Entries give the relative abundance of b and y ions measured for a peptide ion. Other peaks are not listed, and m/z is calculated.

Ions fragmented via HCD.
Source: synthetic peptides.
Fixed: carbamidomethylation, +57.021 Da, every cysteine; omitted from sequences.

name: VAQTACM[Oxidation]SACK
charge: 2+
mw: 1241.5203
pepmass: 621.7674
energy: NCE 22
ms2:
  147.113: 2  # y1
  171.113: 3  # b2
  299.171: 10  # b3
  307.143: 3  # y2
  471.256: 4  # b5
  536.715: 31  # y9++
  572.233: 10  # y10++
  612.248: 100  # y5
  772.279: 17  # y6
  843.316: 11  # y7
  865.354: 3  # b8
  944.363: 22  # y8

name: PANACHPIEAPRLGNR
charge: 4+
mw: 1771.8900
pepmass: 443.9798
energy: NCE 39
ms2:
  169.097: 24  # b2
  175.119: 68  # y1
  283.140: 13  # b3
  346.183: 4  # y3
  354.177: 6  # b4
  356.714: 9  # y6++
  392.233: 26  # y7++
  456.754: 19  # y8++
  459.267: 5  # y4
  513.296: 21  # y9++
  561.823: 100  # y10++
  630.352: 23  # y11++
  710.367: 5  # y12++
  745.886: 5  # y13++

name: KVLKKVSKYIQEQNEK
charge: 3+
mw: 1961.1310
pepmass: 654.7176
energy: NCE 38
ms2:
  147.113: 91  # y1
  228.171: 43  # b2
  276.155: 36  # y2
  341.255: 36  # b3
  390.198: 74  # y3
  469.350: 71  # b4
  518.257: 48  # y4
  537.855: 30  # b9++
  597.445: 22  # b5
  647.299: 83  # y5
  683.354: 14  # y11++
  696.513: 17  # b6
  747.402: 34  # y12++
  775.358: 100  # y6
  783.545: 24  # b7
  811.449: 31  # y13++
  867.991: 29  # y14++
  888.442: 97  # y7
  917.525: 17  # y15++
  1051.505: 75  # y8
  1179.600: 15  # y9
  1266.632: 59  # y10
  1365.701: 32  # y11

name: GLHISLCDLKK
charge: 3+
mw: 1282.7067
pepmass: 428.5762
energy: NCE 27
ms2:
  147.113: 54  # y1
  171.113: 33  # b2
  194.650: 25  # y3++
  275.208: 33  # y2
  308.172: 47  # b3
  332.178: 31  # y5++
  388.292: 17  # y3
  432.236: 18  # y7++
  488.778: 60  # y8++
  503.319: 71  # y4
  508.288: 51  # b5
  557.308: 100  # y9++
  621.372: 20  # b6
  663.349: 80  # y5
  863.466: 37  # y7
  896.429: 17  # b8

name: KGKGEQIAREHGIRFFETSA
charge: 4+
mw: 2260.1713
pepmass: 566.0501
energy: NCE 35
ms2:
  177.087: 100  # y2
  186.124: 17  # b2
  250.645: 1  # b5++
  278.135: 4  # y3
  314.219: 11  # b3
  314.674: 1  # b6++
  371.240: 1  # b4
  412.227: 2  # b11+++
  431.234: 2  # b12+++
  484.785: 3  # b9++
  500.283: 3  # b5
  514.264: 1  # y9++
  520.962: 6  # b14+++
  545.286: 1  # y14+++
  549.307: 6  # b10++
  569.985: 4  # b15+++
  617.836: 4  # b11++
  619.008: 14  # b16+++
  628.341: 7  # b6
  646.347: 4  # b12++
  662.022: 91  # b17+++
  695.704: 47  # b18+++
  702.889: 2  # b13++
  711.699: 1  # y19+++
  724.715: 19  # b19+++
  741.425: 2  # b7
  760.884: 2  # y13++
  928.008: 1  # b16++
  970.499: 8  # y8
  992.529: 6  # b17++

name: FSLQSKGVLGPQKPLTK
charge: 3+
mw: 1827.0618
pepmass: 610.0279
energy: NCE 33
ms2:
  147.113: 35  # y1
  235.108: 50  # b2
  248.160: 34  # y2
  348.192: 3  # b3
  361.245: 4  # y3
  406.255: 58  # y7++
  434.766: 62  # y8++
  458.297: 100  # y4
  476.250: 11  # b4
  491.308: 13  # y9++
  563.282: 3  # b5
  569.353: 21  # y11++
  586.392: 37  # y5
  633.401: 18  # y12++
  676.917: 61  # y13++
  691.377: 6  # b6
  714.451: 13  # y6
  740.946: 39  # y14++
  748.399: 22  # b7
  797.488: 50  # y15++
  811.504: 49  # y7
  841.004: 54  # y16++
  847.467: 31  # b8
  868.525: 98  # y8
  960.551: 10  # b9
  981.609: 41  # y9
  1017.573: 9  # b10
  1080.678: 4  # y10
  1137.699: 32  # y11
  1265.794: 5  # y12
  1352.826: 7  # y13

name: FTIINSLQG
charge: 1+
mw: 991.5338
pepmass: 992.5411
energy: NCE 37
ms2:
  204.098: 28  # y2
  249.123: 100  # b2
  317.182: 30  # y3
  362.207: 35  # b3
  475.292: 8  # b4
  518.257: 2  # y5
  589.334: 4  # b5
  631.341: 4  # y6
  676.366: 4  # b6
  744.425: 3  # y7

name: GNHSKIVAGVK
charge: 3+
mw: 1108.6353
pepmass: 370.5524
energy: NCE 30
ms2:
  147.113: 100  # y1
  172.072: 4  # b2
  246.181: 18  # y2
  303.203: 37  # y3
  309.131: 21  # b3
  319.174: 12  # b6++
  368.709: 4  # b7++
  374.240: 94  # y4
  396.163: 25  # b4
  473.308: 73  # y5
  524.258: 18  # b5
  586.392: 12  # y6
  637.342: 14  # b6
  864.469: 3  # b9

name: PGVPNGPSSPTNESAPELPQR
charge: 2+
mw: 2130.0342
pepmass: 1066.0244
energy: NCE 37
ms2:
  155.081: 59  # b2
  175.119: 20  # y1
  254.150: 19  # b3
  351.203: 6  # b4
  400.230: 61  # y3
  513.314: 43  # y4
  642.357: 3  # y5
  669.836: 6  # y12++
  739.410: 78  # y6
  810.447: 23  # y7
  897.479: 44  # y8
  939.453: 12  # y18++
  1026.521: 21  # y9
  1140.564: 18  # y10
  1241.612: 16  # y11
  1338.665: 100  # y12
  1425.697: 22  # y13
  1512.729: 10  # y14
  1609.782: 22  # y15
  1666.803: 20  # y16
  1780.846: 9  # y17
  1877.899: 7  # y18

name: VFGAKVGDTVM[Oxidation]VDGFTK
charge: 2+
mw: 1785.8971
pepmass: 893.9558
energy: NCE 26
ms2:
  147.113: 22  # y1
  247.144: 17  # b2
  248.160: 25  # y2
  304.166: 51  # b3
  375.203: 40  # b4
  452.250: 63  # y4
  503.298: 34  # b5
  567.277: 19  # y5
  602.366: 89  # b6
  659.388: 14  # b7
  666.346: 17  # y6
  706.858: 31  # y13++
  742.377: 14  # y14++
  770.887: 44  # y15++
  774.414: 34  # b8
  813.381: 14  # y7
  820.903: 7  # b16++
  844.422: 25  # y16++
  912.450: 7  # y8
  974.531: 14  # b10
  1013.497: 28  # y9
  1121.566: 38  # b11
  1128.524: 15  # y10
  1185.546: 100  # y11
  1220.634: 40  # b12
  1284.614: 60  # y12
  1335.661: 28  # b13
  1412.709: 15  # y13
  1539.751: 11  # b15
  1540.768: 17  # y15

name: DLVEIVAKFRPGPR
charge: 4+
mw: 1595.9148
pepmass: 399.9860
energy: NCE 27
ms2:
  175.119: 40  # y1
  229.118: 51  # b2
  272.172: 5  # y2
  365.211: 7  # y6++
  380.905: 16  # y10+++
  391.233: 10  # b10+++
  423.919: 22  # y11+++
  429.259: 12  # y7++
  456.942: 88  # y12+++
  464.777: 35  # y8++
  514.312: 59  # y9++
  570.854: 100  # y10++
  635.375: 63  # y11++

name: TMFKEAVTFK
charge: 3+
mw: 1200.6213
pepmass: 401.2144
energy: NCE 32
ms2:
  147.113: 100  # y1
  233.095: 15  # b2
  294.181: 55  # y2
  380.164: 2  # b3
  395.229: 70  # y3
  411.740: 27  # y7++
  485.274: 17  # y8++
  494.297: 22  # y4
  508.259: 2  # b4
  528.265: 3  # b9++
  550.794: 5  # y9++
  565.334: 35  # y5
  637.301: 4  # b5
  694.377: 72  # y6
  708.339: 8  # b6
  822.472: 22  # y7
  969.540: 5  # y8

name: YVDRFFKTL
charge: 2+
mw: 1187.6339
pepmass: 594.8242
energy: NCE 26
ms2:
  132.102: 5  # y1
  233.150: 49  # y2
  263.139: 7  # b2
  361.245: 10  # y3
  378.166: 3  # b3
  406.245: 3  # y6++
  463.758: 2  # y7++
  478.753: 20  # b7++
  508.313: 2  # y4
  513.293: 4  # y8++
  529.277: 90  # b8++
  534.267: 3  # b4
  655.381: 2  # y5
  681.336: 7  # b5
  811.482: 2  # y6
  828.404: 36  # b6
  926.509: 18  # y7
  956.499: 100  # b7
  1025.578: 4  # y8
  1057.547: 2  # b8